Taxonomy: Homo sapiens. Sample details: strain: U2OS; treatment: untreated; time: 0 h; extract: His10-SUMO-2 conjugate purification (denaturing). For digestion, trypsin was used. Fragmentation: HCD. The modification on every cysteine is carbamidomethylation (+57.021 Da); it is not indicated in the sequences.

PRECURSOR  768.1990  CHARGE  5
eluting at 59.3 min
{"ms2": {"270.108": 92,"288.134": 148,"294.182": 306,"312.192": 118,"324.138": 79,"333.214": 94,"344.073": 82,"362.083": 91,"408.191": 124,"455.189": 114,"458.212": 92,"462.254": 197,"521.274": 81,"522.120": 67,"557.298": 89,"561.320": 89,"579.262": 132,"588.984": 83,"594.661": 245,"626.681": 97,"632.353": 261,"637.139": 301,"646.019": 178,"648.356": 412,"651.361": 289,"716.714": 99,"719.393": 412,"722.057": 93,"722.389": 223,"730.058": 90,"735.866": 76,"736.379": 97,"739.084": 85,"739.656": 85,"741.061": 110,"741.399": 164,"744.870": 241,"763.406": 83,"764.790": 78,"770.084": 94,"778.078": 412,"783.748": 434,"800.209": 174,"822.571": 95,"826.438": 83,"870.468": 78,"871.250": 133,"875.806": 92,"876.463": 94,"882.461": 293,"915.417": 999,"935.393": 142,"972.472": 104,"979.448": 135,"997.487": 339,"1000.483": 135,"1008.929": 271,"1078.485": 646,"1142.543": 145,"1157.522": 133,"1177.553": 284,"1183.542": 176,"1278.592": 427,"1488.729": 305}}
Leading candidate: [Carbamyl]-RRRGETRQWQTAVIIGPDGQPLTVYPCHICTK (prob. 90%)
Mods: carbamylation on the N-terminus
Calculated mass: 3835.9475 Da
Residues whose order the peaks leave open: R1-I14, P17-D18, P21-L22, P26-H28, C30-K32
Identified fragments:
y7+: 915.417
y8+: 1078.485
b20+++: 783.748
y10+: 1278.592
int(PLT-H2O): 294.182
y12+: 1488.729
b16+++: 651.361
y9+: 1177.553
b15+++: 632.353
b14+++: 594.661
y12++: 744.870
b18+++ iso1: 722.389
b19+++ iso1: 741.399
y3+: 408.191
int(PLT): 312.192
b19+++: 741.061
b18+++: 722.057
int(GPD): 270.108
y7++: 458.212
y4+: 521.274
parent-NH3^5: 764.790
y12-H2O++: 735.866